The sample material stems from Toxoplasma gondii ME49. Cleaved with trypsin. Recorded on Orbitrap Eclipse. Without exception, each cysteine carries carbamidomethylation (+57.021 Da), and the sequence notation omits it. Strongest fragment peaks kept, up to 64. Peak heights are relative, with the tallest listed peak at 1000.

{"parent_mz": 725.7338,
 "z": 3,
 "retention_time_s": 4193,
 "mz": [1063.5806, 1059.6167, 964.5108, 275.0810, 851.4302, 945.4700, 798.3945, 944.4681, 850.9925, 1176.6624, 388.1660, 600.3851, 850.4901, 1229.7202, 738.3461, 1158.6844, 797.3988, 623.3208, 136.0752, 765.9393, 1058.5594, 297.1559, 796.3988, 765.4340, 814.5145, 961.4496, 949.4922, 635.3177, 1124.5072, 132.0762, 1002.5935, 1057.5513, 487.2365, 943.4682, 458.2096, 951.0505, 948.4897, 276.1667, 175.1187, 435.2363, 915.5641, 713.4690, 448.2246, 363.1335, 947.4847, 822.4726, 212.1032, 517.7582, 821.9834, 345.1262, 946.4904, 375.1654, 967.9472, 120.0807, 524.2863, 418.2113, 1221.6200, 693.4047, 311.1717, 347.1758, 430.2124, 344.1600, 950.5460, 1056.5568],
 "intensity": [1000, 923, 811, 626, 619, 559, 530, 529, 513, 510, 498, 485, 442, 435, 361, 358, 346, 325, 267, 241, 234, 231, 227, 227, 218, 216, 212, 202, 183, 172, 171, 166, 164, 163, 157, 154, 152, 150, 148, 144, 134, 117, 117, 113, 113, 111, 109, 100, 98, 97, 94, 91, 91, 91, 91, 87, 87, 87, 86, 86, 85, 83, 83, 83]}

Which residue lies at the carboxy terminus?
Arginine, symbol R.

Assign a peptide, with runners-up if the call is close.
1) AGM[+15.9949]SLGLGSGVAVGSTTLPTVKR: secure

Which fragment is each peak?
y1 175.1187
y5 600.3851
y6 713.4690
y7 814.5145
y8 915.5641
y9 1002.5935
y10 1059.6167
y11 1158.6844
y12 1229.7202
y14²⁺ 693.4047
y16²⁺ 765.4340
y17²⁺ 821.9834
y18²⁺ 850.4901
y20²⁺ 950.5460
b4 363.1335
b3-CH4SO 212.1032
b4-H2O 345.1262
b5-H2O 458.2096
y16²⁺ M+1 765.9393
y18²⁺ M+1 850.9925
y20²⁺ M+1 951.0505

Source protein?
Rhoptry metalloprotease toxolysin TLN1 (TLN1, S8G9G0), residues 662 to 684.

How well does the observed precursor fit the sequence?
Error in ppm: +3.1 (calculated m/z 725.7316).

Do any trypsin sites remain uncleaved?
Yes; the enzyme missed 1, after K22.